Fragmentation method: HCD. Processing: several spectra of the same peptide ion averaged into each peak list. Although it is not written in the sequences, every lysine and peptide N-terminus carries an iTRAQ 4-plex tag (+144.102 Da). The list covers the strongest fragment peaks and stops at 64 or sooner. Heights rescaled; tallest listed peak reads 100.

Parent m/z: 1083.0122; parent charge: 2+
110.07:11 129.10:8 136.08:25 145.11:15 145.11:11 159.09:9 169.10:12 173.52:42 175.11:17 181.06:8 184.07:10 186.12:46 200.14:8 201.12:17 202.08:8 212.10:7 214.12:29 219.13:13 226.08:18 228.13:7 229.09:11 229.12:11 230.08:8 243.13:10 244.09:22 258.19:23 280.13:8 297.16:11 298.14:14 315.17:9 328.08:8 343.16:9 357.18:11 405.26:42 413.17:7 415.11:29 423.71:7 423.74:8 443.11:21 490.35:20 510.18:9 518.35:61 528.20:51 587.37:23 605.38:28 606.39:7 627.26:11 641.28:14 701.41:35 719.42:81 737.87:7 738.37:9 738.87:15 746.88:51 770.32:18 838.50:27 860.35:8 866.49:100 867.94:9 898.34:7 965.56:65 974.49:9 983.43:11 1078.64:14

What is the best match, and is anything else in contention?
IFLSNFVLS(ph)DDDLENVT
Match probability: 0.99

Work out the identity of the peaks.
866.49 = b_6, 719.42 = b_5, 965.56 = b_7, 518.35 = b_3, 186.12 = int NV-CO, 405.26 = b_2, 701.41 = b_5-H2O, 214.12 = int NV, 605.38 = b_4, 838.50 = a_6, 258.19 = b_1, 587.37 = b_4-H2O, 244.09 = int EN, 490.35 = a_3, 226.08 = int EN-H2O, 201.12 = y_2-H2O, 145.11 = intact tag, 1078.64 = b_8, 219.13 = y_2, 357.18 = int LEN, 229.12 = int DL, 243.13 = int LE, 184.07 = int SN-H2O, 343.16 = int ENV, 315.17 = y_3-H2O, 202.08 = int SN, 606.39 = b_4 isotope

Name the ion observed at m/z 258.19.
m/z 258.19: b_1, the first residue (I), charge 1+.

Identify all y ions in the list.
y2.